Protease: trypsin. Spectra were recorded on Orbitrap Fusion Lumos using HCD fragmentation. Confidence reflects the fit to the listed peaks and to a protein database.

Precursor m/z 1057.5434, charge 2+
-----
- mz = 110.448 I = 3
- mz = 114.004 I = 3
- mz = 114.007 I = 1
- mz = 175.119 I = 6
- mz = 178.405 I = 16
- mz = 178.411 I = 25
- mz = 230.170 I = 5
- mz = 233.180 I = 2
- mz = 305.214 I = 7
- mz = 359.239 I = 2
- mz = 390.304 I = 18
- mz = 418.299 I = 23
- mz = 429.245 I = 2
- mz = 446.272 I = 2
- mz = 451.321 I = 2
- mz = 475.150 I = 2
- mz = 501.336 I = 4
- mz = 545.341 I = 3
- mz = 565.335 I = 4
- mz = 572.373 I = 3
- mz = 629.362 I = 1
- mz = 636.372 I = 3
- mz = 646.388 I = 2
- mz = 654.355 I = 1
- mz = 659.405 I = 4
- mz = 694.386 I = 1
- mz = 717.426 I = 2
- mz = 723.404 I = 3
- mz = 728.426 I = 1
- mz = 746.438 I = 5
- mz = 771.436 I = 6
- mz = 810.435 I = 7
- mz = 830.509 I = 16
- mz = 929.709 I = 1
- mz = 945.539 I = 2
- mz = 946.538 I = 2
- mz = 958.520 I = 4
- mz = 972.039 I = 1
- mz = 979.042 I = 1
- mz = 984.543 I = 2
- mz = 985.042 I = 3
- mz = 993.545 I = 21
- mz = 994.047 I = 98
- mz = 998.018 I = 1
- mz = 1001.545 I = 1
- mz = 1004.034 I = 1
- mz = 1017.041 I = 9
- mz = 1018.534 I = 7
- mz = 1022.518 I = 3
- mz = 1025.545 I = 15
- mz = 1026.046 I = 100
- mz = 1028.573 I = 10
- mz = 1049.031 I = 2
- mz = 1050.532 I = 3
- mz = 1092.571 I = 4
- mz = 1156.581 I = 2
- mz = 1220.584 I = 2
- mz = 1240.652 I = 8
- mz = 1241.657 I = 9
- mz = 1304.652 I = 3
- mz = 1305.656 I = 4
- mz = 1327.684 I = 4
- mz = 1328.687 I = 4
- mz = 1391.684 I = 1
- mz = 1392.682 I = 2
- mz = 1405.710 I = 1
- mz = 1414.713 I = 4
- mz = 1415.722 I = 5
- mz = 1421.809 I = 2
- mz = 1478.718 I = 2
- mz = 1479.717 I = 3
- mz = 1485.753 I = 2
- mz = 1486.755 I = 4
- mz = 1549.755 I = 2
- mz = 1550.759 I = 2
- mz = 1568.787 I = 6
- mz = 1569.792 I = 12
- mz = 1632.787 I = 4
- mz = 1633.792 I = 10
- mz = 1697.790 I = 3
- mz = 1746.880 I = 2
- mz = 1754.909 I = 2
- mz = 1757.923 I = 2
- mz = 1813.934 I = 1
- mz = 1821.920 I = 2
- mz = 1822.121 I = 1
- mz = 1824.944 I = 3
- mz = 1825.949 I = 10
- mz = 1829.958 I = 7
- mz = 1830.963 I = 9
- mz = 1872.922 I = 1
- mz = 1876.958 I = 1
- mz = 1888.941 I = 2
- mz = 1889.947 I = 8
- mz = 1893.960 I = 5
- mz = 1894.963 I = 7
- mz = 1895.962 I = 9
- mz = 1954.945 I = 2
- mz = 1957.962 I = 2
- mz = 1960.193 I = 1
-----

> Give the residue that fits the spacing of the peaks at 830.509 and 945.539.
The observed gap, 115.030, agrees with the residue mass of aspartate (D), 115.027.

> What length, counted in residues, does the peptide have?
Residues: 17.

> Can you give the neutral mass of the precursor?
First m/z − 1.00728, then × 2: 2113.072 Da.

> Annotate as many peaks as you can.
y1 +R	175.12
y3 +AL	359.24
y4 +S	446.27
y5 +V	545.34
y6 +T	646.39
y7 +A	717.43
y8 +L	830.51
y9 +D	945.54
y10 +M(+15.99)	1092.57
y12 +PD	1304.65
y13 +S	1391.68
y14 +S	1478.72
y15 +A	1549.76
b1 +(+304.21)-I	418.30
b2 +M(+15.99)	565.34
b3 +A	636.37
b4 +S	723.40
b5 +S	810.44
b7 +PD	1022.52
y4-NH3	429.25
y6-NH3	629.36
y10-CH4SO	1028.57
y12-CH4SO	1240.65
y13-CH4SO	1327.68
y14-CH4SO	1414.71
y15-CH4SO	1485.75
y16-CH4SO	1632.79
b2-CH4SO	501.34
b3-CH4SO	572.37
b4-CH4SO	659.41
b5-CH4SO	746.44
b7-CH4SO	958.52
b9-CH4SO	1220.58
a1	390.30
parent-CH4SO(2+)	1025.55
parent-NH3(2+)	1049.03
whole tag	305.21
y12-CH4SO M+1	1241.66
y12 M+1	1305.66
y13-CH4SO M+1	1328.69
y13 M+1	1392.68
y14-CH4SO M+1	1415.72
y15-CH4SO M+1	1486.76
y15 M+1	1550.76

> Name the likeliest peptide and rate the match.
(+304.21)-IM(+15.99)ASSPDM(+15.99)DLATVSALR
Probability correct: 99%

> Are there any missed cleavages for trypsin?
No site was missed.

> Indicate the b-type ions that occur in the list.
b1, b2, b3, b4, b5 and b7.

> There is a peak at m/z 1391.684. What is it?
What appears at m/z 1391.684 is y13, namely the last 13 residues (SPDMDLATVSALR), charge 1+.

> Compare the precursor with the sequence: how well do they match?
The theoretical value, m/z 1057.5433, yields a relative error of +0.1 ppm.